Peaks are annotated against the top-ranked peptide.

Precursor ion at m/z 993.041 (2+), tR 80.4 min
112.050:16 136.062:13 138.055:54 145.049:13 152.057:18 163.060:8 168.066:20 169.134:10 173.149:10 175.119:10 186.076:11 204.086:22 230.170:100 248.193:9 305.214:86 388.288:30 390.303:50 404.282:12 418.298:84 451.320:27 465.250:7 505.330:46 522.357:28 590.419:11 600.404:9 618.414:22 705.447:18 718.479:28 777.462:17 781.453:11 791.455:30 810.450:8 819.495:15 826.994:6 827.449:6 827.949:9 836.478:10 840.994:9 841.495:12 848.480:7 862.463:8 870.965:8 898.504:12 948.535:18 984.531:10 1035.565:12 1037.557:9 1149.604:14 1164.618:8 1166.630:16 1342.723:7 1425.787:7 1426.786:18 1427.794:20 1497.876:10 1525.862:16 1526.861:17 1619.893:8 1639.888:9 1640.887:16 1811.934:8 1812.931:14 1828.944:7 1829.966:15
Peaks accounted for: 836.48 is y5; 1037.56 is y7; 418.30 is b1; 505.33 is b2; 618.41 is b3; 705.45 is b4; 819.50 is b5; 948.54 is b6; 1035.57 is b7; 1149.60 is b8; 791.46 is b9^2; 840.99 is b10^2; 898.50 is b11^2; 600.40 is b3-H2O; 390.30 is a1; 590.42 is a3; 984.53 is parent-NH3^2; 305.21 is cleaved tag; 841.50 is b10^2+i
Assignment: (+304.21)-ISLSNESNK(+304.21)VN(+0.98)GN
Estimated confidence: 80%
Could also be: (+304.21)-ISLSNESNK(+304.21)VNGN(+0.98), 15%
The fragments leave the site open.
Protein match: Glycogen phosphorylase, liver form (PYGL, P06737); Location: 835-847; Species: Homo sapiens

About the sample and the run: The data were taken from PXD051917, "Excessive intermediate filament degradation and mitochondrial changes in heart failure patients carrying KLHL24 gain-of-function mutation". Source species: Homo sapiens. Protein digestion was performed with trypsin. Fragmentation: HCD; instrument: Orbitrap Exploris 480.